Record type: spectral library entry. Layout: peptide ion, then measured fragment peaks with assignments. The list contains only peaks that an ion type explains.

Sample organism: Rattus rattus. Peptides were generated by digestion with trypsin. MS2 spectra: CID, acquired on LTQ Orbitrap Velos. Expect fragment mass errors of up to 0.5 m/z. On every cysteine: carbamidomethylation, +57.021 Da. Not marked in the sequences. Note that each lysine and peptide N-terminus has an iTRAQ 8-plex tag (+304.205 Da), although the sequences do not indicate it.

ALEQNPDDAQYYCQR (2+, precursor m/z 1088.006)
1854.92 -> 3.7 "b13-H2O+", 1800.88 -> 19.5 "y14+ isotope", 1799.94 -> 19.2 "y14+", 1713.85 -> 2.9 "b12+ isotope", 1712.85 -> 4.7 "b12+", 1687.67 -> 14.8 "y13+ isotope",
1686.65 -> 15.5 "y13+", 1669.68 -> 6.3 "y13-NH3+", 1668.64 -> 4.5 "y13-H2O+", 1558.70 -> 9.9 "y12+ isotope", 1557.65 -> 13.0 "y12+", 1550.75 -> 4.5 "b11+ isotope",
1549.74 -> 8.5 "b11+", 1541.68 -> 8.5 "y12-NH3+ isotope", 1540.59 -> 11.7 "y12-NH3+", 1539.72 -> 3.8 "y12-H2O+", 1430.64 -> 16.2 "y11+ isotope", 1429.60 -> 21.1 "y11+",
1387.74 -> 5.0 "b10+ isotope", 1386.75 -> 8.7 "b10+", 1316.58 -> 41.6 "y10+ isotope", 1315.56 -> 58.1 "y10+", 1298.53 -> 5.6 "y10-NH3+", 1258.67 -> 5.2 "b9+",
1218.58 -> 3.4 "y9+", 1201.63 -> 2.9 "y9-NH3+", 1188.65 -> 24.0 "b8+ isotope", 1187.61 -> 61.6 "b8+", 1170.60 -> 3.5 "b8-NH3+", 1104.53 -> 23.4 "y8+ isotope",
1103.56 -> 46.6 "y8+", 1055.66 -> 2.8 "b7-NH3+", 989.53 -> 46.5 "y7+ isotope", 988.54 -> 100.0 "y7+", 957.65 -> 3.6 "b6+", 918.46 -> 2.8 "y6+ isotope",
917.51 -> 8.5 "y6+", 861.63 -> 14.9 "b5+ isotope", 860.62 -> 50.7 "b5+", 843.57 -> 4.3 "b5-NH3+", 832.58 -> 3.4 "a5+", 790.43 -> 4.5 "y5+ isotope",
789.45 -> 12.1 "y5+", 747.53 -> 4.1 "b4+ isotope", 746.54 -> 20.8 "b4+", 718.52 -> 2.7 "a4+", 626.45 -> 7.1 "y4+", 619.50 -> 5.7 "b3+ isotope",
618.42 -> 23.9 "b3+", 489.34 -> 15.4 "b2+", 463.23 -> 4.4 "y3+", 461.37 -> 4.2 "a2+", 376.32 -> 21.9 "b1+"
Est. probability: 99%